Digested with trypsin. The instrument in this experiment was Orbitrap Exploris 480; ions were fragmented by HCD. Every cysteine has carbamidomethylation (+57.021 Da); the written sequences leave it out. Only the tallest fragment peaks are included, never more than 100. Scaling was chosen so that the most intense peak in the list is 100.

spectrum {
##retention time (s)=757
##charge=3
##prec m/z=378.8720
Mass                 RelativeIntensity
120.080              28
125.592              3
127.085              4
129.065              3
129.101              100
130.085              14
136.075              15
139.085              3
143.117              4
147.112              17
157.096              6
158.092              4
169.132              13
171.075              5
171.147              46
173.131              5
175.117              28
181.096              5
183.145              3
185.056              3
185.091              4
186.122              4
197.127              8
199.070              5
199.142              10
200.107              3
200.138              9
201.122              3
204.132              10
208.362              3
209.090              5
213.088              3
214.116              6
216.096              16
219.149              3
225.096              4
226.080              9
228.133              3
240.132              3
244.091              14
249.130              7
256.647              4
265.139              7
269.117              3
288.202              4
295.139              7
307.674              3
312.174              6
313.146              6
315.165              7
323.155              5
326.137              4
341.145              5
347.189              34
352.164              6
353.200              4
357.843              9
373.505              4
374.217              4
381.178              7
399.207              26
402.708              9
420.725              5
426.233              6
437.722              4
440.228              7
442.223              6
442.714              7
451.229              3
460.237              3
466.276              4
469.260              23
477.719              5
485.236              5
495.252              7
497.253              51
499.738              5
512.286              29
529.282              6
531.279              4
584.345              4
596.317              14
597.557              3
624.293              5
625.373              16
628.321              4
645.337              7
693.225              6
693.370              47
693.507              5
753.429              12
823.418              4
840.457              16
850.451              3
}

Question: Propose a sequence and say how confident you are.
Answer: VVNEPVGGAHR (confident, 99%)

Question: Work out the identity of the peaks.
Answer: 158.092 (y1-17); 171.147 (a2); 175.117 (y1); 199.142 (b2); 214.116 (int VGG); 249.130 (y5^2); 312.174 (y2); 347.189 (y7^2); 402.708 (y8-18^2); 440.228 (y4); 442.223 (b4); 497.253 (y5); 596.317 (y6); 693.370 (y7); 823.418 (b9)

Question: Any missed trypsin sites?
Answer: No.

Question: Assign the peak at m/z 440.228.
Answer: Peak at m/z 440.228, assigned y4: the last 4 residues (GAHR), charge 1+.

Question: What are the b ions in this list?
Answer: b2, b4 and b9.

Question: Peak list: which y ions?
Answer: y1, y2, y4, y5, y6 and y7.